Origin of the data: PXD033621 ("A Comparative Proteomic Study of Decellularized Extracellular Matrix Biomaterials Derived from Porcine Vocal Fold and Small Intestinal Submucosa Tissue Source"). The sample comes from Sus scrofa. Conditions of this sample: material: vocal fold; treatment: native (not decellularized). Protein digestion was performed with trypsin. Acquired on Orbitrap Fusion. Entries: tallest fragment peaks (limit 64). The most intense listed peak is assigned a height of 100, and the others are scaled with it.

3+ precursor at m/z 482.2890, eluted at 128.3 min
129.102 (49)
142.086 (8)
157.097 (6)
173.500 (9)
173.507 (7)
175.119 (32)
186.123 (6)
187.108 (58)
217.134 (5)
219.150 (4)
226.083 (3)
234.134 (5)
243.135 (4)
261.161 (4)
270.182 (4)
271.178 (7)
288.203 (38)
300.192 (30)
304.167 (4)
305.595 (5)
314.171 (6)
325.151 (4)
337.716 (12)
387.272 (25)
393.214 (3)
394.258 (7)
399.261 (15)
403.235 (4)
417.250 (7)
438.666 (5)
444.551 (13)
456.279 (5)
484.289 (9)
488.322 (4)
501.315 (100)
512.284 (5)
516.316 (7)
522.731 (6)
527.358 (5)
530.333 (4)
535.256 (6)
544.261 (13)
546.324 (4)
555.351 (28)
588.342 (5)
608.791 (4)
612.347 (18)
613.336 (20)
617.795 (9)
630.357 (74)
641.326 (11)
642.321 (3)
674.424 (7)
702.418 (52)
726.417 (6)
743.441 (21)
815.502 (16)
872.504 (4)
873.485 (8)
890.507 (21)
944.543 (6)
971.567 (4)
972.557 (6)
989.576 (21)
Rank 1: GVLK[Carboxymethyl]VFLENVIR
Confidence in the match: fair
Observed mass: 1443.845 Da
Annotated peaks:
- 129.10: a2
- 157.10: b2
- 175.12: y1
- 243.14: internal LE
- 261.16: internal FL
- 270.18: b3
- 271.18: y2-NH3
- 288.20: y2
- 300.19: internal LK[Carboxymethyl]
- 387.27: y3
- 399.26: internal VLK[Carboxymethyl]
- 456.28: b4
- 484.29: y4-NH3
- 501.32: y4
- 527.36: a5
- 555.35: b5
- 588.34: y9++
- 612.35: y5-H2O
- 613.34: y5-NH3
- 630.36: y5
- 674.42: a6
- 702.42: b6
- 726.42: y6-NH3
- 743.44: y6
- 815.50: b7
- 872.50: y7-H2O
- 873.49: y7-NH3
- 890.51: y7
- 944.54: b8
- 971.57: y8-H2O
- 972.56: y8-NH3
- 989.58: y8